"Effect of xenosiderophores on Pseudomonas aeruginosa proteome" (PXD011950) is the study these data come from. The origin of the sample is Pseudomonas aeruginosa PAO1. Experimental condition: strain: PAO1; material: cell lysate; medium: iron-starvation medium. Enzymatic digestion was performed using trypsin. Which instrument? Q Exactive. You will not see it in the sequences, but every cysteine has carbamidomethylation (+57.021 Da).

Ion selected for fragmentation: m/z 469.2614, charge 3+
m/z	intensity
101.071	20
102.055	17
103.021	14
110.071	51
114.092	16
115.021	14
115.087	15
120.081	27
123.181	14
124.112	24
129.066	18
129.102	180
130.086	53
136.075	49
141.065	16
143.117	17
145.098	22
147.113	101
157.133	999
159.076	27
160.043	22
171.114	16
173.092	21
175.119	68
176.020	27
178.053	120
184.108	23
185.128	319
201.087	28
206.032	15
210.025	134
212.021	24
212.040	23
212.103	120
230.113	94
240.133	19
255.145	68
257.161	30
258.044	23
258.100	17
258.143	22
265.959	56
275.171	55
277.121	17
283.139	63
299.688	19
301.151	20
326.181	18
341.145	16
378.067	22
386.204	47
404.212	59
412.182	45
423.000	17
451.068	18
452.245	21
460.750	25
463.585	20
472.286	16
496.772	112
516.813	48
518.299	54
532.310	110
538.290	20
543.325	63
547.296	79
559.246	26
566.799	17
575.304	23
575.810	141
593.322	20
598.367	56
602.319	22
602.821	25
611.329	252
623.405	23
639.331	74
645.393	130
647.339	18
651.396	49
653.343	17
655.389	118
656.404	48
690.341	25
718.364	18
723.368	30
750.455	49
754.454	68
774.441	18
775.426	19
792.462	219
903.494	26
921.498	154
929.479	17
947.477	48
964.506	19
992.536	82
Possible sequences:
1. AIAGTAEFLKEQK (prob. 99%)
Elemental formula: C63H104N16O20
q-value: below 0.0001
Source protein: Probable periplasmic taurine-binding protein (PA3938, Q9HX78)
Organism: Pseudomonas aeruginosa
Observed mass: 1404.762 Da
Fragment annotation: 101.071: imm(Q), 102.055: imm(E), 120.081: imm(F), 129.066: AG internal, 129.102: y1-H2O, 130.086: y1-NH3, 141.065: GT-H2O internal, 145.098: TA-CO internal, 147.113: y1, 157.133: a2, 159.076: GT internal, 173.092: TA internal, 185.128: b2, 201.087: AE internal, 212.103: AGT-H2O internal, 230.113: AGT internal, 257.161: y2-H2O, 258.143: y2-NH3, 275.171: y2, 301.151: AGTA internal, 386.204: y3-H2O, 404.212: y3, 452.245: y7-H2O²⁺, 463.585: parent-NH3³⁺, 496.772: y8²⁺, 518.299: EFLK internal, 532.310: y4, 538.290: y9-H2O²⁺, 547.296: y9²⁺, 566.799: y10-H2O²⁺, 575.810: y10²⁺, 602.319: y11-H2O²⁺, 602.821: y11-NH3²⁺, 611.329: y11²⁺, 645.393: y5, 774.441: y6-H2O, 775.426: y6-NH3, 792.462: y6, 903.494: y7-H2O, 921.498: y7, 992.536: y8